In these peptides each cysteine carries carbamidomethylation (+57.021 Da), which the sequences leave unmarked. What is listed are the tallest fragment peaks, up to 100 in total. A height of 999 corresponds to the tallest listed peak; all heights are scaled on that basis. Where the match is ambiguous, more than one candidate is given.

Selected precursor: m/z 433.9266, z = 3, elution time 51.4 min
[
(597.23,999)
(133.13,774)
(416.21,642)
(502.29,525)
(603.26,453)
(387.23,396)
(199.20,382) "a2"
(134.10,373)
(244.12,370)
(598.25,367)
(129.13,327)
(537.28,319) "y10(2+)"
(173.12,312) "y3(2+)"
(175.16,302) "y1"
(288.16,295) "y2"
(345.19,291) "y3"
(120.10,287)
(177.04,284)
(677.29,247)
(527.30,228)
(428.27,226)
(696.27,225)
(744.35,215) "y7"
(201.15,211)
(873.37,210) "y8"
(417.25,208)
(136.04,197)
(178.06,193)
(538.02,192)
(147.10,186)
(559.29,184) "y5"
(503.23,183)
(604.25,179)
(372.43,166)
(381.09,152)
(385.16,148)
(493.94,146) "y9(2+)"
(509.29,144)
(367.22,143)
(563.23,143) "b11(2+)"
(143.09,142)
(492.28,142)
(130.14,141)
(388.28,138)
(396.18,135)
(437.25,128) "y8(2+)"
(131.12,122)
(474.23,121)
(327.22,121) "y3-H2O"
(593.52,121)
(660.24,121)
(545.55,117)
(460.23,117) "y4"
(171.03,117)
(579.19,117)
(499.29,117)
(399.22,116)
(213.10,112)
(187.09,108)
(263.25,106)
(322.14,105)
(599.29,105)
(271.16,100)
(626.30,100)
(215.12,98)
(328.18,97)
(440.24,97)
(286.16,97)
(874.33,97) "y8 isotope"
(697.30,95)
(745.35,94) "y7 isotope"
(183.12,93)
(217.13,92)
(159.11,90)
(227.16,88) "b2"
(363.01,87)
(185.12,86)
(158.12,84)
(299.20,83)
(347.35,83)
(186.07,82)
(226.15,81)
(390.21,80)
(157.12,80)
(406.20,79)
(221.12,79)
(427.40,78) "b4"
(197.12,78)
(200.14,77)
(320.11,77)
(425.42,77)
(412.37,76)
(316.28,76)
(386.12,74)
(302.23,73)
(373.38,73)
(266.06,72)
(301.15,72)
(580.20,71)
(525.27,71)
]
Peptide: IISLEGKVDGLR, probability 0.99
Mods: none
Calculated monoisotopic mass: 1298.7558 Da
Mass error: +1.7 ppm
Intensity explained: 20%

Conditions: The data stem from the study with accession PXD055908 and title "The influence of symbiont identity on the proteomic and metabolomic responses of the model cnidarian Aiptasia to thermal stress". Organism(s): Exaiptasia diaphana. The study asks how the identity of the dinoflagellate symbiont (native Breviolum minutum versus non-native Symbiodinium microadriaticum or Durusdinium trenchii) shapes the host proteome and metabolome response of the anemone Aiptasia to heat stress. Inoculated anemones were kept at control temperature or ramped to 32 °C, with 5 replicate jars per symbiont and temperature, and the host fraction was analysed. Proteins were proteolysed with trypsin. Acquisition details: instrument Orbitrap Fusion Lumos, fragmentation HCD. MS2 resolution: low (0.5 m/z tolerance).